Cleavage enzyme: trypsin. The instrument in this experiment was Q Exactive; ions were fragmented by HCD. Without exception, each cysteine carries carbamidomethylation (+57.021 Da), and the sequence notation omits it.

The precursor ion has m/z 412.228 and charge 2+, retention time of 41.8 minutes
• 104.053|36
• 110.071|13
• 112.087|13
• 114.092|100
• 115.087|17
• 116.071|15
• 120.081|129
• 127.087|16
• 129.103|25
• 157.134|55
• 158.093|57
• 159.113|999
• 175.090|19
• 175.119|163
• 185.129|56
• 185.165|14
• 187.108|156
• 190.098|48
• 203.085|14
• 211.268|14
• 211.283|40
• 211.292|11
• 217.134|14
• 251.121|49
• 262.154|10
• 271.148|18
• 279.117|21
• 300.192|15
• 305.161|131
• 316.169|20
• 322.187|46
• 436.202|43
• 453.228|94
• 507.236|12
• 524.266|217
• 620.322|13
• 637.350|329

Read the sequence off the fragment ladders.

The precursor ion (m/z 412.228, charge 2+) has a neutral mass of 822.441 Da.

y series (read from the C-terminus; start 19.018, water plus a proton):
y1 175.119: +156.101 = R
y2 322.187: +147.068 = F
y3 453.228: +131.041 = M
y4 524.266: +71.038 = A
y5 637.350: +113.084 = L/I
MH+ minus the last y ion: 186.10 = tentatively W, or S + V, order unknown

b ions in order from the N-terminus, measured from a proton (1.007):
b2 187.108: +186.101 = tentatively S + V, order unknown
b3 300.192: +113.084 = L/I

Reading, N- to C-terminus: [186.101]LAMFR (unresolved stretches are given as masses). L = Leu or Ile.

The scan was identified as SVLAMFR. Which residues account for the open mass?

186.101: SV, 186.100 by calculation
The peptide's calculated mass is 822.442 Da.

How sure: 98%
Interpreted peaks:
- imm M, 104.053
- imm R-17, 112.087
- imm F, 120.081
- LA-28 internal, 157.134
- y1-17, 158.093
- a2, 159.113
- AM-28 internal, 175.090
- y1, 175.119
- LA internal, 185.129
- b2, 187.108
- AM internal, 203.085
- MF-28 internal, 251.121
- MF internal, 279.117
- b3, 300.192
- y2-17, 305.161
- LAM internal, 316.169
- y2, 322.187
- y3-17, 436.202
- y3, 453.228
- y4-17, 507.236
- y4, 524.266
- y5-17, 620.322
- y5, 637.350